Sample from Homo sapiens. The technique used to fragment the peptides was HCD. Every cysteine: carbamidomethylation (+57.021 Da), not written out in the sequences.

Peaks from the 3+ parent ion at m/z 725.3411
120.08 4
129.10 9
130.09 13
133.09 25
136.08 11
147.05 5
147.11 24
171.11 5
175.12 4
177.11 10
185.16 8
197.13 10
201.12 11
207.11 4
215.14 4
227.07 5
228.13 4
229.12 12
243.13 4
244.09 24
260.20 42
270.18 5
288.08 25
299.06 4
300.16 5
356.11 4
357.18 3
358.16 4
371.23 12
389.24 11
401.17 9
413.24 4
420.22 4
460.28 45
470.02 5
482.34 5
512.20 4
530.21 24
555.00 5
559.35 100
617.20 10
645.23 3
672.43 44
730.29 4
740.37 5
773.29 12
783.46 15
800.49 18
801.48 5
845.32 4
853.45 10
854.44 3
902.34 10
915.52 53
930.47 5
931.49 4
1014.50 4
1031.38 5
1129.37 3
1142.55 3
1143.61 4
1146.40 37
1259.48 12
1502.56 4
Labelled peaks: y1-H2O 129.10, y1-NH3 130.09, y1 147.11, internal VA 171.11, internal DL-CO 201.12, internal LE-CO 215.14, internal DL 229.12, internal LE 243.13, internal DQ 244.09, y2 260.20, b3 288.08, internal VAE 300.16, internal IDQ 357.18, internal DLE 358.16, y3-H2O 371.23, y3 389.24, b4 401.17, internal IVAE 413.24, y4 460.28, b5-H2O 512.20, b5 530.21, y5 559.35, b6 645.23, y6 672.43, b7 773.29, y7-NH3 783.46, y7 800.49, b8 902.34, y8 915.52, b9 1031.38, b10-NH3 1129.37, y10 1143.61, b10 1146.40, b11 1259.48, b13 1502.56
Matches: {"DGDLEDQEEDIDQIVAEIK": "confident"}
Modifications: none | Chemical formula: C90H144N22O40 | Precursor mass error: +4.8 ppm | Explained intensity: 78% | Bonds covered: 16 of 18 | Residues the ladder does not order: D1-D3